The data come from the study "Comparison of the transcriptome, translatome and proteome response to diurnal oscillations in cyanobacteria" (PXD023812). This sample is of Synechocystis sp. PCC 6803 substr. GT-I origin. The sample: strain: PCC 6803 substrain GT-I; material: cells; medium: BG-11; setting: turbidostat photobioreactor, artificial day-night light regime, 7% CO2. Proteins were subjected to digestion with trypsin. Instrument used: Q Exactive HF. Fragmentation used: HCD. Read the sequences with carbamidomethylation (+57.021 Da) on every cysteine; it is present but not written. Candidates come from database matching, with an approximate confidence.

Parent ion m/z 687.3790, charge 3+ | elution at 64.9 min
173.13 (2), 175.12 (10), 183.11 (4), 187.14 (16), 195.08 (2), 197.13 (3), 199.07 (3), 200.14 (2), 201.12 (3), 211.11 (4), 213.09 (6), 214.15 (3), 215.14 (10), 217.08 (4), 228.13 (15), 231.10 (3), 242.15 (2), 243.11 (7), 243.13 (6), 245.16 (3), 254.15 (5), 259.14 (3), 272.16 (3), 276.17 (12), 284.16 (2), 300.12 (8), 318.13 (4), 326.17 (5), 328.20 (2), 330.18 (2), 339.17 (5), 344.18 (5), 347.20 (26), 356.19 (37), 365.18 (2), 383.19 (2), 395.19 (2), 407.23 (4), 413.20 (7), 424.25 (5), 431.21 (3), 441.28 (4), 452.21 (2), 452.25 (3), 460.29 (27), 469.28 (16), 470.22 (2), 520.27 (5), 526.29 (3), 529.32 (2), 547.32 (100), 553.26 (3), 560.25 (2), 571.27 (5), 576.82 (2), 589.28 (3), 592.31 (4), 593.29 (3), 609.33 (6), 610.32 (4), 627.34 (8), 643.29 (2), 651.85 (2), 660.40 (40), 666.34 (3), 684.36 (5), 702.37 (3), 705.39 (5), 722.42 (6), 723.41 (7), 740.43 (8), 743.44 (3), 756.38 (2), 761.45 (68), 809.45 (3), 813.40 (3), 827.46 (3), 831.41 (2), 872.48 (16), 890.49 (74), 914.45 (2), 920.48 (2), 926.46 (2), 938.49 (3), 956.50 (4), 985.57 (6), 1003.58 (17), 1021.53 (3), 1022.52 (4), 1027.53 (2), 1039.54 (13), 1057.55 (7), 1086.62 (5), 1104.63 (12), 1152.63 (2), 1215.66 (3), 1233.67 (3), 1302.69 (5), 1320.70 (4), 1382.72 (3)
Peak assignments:
* 175.12 = y1
* 276.17 = y2
* 347.20 = y3
* 460.29 = y4
* 547.32 = y5
* 660.40 = y6
* 761.45 = y7
* 890.49 = y8
* 1003.58 = y9
* 1104.63 = y10
* 1233.67 = y11
* 1320.70 = y12
* 228.13 = b2
* 356.19 = b3
* 469.28 = b4
* 526.29 = b5
* 627.34 = b6
* 740.43 = b7
* 827.46 = b8
* 956.50 = b9
* 1057.55 = b10
* 259.14 = y2-NH3
* 330.18 = y3-NH3
* 743.44 = y7-H2O
* 872.48 = y8-H2O
* 985.57 = y9-H2O
* 1086.62 = y10-H2O
* 1215.66 = y11-H2O
* 1302.69 = y12-H2O
* 651.85 = y12-H2O++
* 211.11 = b2-NH3
* 339.17 = b3-NH3
* 452.25 = b4-NH3
* 609.33 = b6-H2O
* 610.32 = b6-NH3
* 722.42 = b7-H2O
* 723.41 = b7-NH3
* 809.45 = b8-H2O
* 938.49 = b9-H2O
* 1039.54 = b10-H2O
* 1152.63 = b11-H2O
* 1382.72 = b13-H2O
* 200.14 = a2
* 328.20 = a3
* 441.28 = a4
* 173.13 = int. LS-CO
* 183.11 = int. LS-H2O
* 187.14 = int. TL-CO
* 197.13 = int. TL-H2O
* 199.07 = int. SE-H2O
* 201.12 = int. LS
* 213.09 = int. ET-H2O
* 214.15 = int. QI-CO
* 215.14 = int. TL
* 217.08 = int. SE
* 231.10 = int. ET
* 242.15 = int. QI
* 243.11 = int. NQ
* 243.13 = int. LE
* 254.15 = int. IGT-H2O
* 272.16 = int. IGT
* 300.12 = int. SET-H2O
* 318.13 = int. SET
* 326.17 = int. ETL-H2O
* 344.18 = int. ETL
* 431.21 = int. TLSE
Interpretation: LNQIGTLSETLETISLATR
ID confidence: 99%
Lower-ranked matches: none close
Modified residues: none | Formula: C88H154N24O32 | Theoretical neutral mass: 2059.1161 Da | Precursor error: -0.5 ppm | Neutral mass: 2059.115 Da